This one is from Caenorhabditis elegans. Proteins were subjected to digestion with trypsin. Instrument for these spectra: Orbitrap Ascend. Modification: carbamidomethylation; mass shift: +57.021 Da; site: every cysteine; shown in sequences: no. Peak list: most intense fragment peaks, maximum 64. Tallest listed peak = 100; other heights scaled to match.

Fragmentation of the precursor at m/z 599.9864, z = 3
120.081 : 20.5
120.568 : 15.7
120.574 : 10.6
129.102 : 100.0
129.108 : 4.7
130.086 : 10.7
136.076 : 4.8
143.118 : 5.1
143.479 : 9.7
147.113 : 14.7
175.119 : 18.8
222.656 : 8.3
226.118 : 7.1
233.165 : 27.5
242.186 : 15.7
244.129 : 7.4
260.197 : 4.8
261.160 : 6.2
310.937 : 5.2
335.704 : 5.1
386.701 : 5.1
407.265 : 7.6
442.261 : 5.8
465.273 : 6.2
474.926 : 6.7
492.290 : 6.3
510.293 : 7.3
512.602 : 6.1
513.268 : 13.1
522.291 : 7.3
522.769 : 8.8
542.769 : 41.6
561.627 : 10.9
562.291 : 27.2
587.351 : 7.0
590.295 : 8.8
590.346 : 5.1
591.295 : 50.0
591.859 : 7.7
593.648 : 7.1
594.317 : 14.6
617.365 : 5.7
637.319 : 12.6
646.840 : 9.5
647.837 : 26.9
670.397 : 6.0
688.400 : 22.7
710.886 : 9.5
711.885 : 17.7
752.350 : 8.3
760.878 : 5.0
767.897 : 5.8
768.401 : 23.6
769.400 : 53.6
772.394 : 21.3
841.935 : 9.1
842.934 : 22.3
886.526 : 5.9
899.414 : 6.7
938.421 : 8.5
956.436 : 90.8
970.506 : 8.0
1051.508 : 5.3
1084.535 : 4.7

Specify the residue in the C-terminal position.
Arginine [R].

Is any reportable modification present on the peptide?
Yes. Modification(s): deamidation on N9.

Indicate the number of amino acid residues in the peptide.
Residue count: 14.

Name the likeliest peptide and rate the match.
LFDKIHCVN[Deamidated]PEIRR
Posterior probability: 98%

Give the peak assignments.
y12²⁺ (769.40) | y9²⁺ (591.30) | a2 (233.17) | y13³⁺ (562.29) | y10²⁺ (647.84) | y6-NH3 (768.40) | y13²⁺ (842.93) | imm(F) (120.08) | y1 (175.12) | y11²⁺ (711.89) | y12³⁺ (513.27) | y8²⁺ (522.77) | y3²⁺ (222.66) | b4-NH3²⁺ (244.13) | y11³⁺ (474.93) | b2 (261.16) | y5 (670.40) | b5 (617.37) | y5²⁺ (335.70)